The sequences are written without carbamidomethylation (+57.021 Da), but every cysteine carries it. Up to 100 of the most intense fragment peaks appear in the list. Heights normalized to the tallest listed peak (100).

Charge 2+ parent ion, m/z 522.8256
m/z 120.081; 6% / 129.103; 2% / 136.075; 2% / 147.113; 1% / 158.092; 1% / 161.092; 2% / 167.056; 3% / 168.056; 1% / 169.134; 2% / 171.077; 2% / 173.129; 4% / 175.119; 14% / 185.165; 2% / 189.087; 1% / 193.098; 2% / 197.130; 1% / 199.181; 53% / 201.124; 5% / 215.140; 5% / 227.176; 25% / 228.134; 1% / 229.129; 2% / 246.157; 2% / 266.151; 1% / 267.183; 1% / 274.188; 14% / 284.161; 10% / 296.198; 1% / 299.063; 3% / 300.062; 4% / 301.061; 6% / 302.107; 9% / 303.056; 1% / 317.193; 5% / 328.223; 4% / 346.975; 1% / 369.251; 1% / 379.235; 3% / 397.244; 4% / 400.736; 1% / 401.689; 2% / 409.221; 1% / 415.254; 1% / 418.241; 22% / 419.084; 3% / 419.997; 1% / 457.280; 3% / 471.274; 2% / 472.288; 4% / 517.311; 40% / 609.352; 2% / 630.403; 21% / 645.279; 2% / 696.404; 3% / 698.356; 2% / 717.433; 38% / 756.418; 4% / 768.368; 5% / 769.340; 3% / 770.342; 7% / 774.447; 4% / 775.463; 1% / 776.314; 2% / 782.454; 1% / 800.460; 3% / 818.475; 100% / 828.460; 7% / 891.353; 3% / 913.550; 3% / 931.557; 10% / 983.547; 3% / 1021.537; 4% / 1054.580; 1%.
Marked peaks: 175.119 -> y_1, 246.157 -> y_2, 317.193 -> y_3, 418.241 -> y_4, 517.311 -> y_5, 630.403 -> y_6, 717.433 -> y_7, 818.475 -> y_8, 931.557 -> y_9, 227.176 -> b_2, 328.223 -> b_3, 415.254 -> b_4, 158.092 -> y_1-NH3, 229.129 -> y_2-NH3, 800.460 -> y_8-H2O, 400.736 -> y_8-H2O 2+, 913.550 -> y_9-H2O, 457.280 -> y_9-H2O 2+, 397.244 -> b_4-H2O, 199.181 -> a_2, 161.092 -> int TS-CO, 171.077 -> int TS-H2O, 173.129 -> int SL-CO, 189.087 -> int TS, 197.130 -> int LT-H2O, 201.124 -> int SL, 215.140 -> int LT
Suggested sequence: LLTSLVTAAR
Chance of being right: 99%
Modified residues: none
Formula: C46H85N13O14
Calculated mass: 1043.6339 Da
Mass error: +2.6 ppm
Backbone bonds with an ion: 9 of 9
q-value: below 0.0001
Source protein: histidine kinase (bvrS, Q57AG8)
Residues: 443-452

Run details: The biological source of the sample is Brucella abortus. Sample details: strain: 104-M; material: cells. Protein digestion was performed with trypsin. Which instrument? Q Exactive.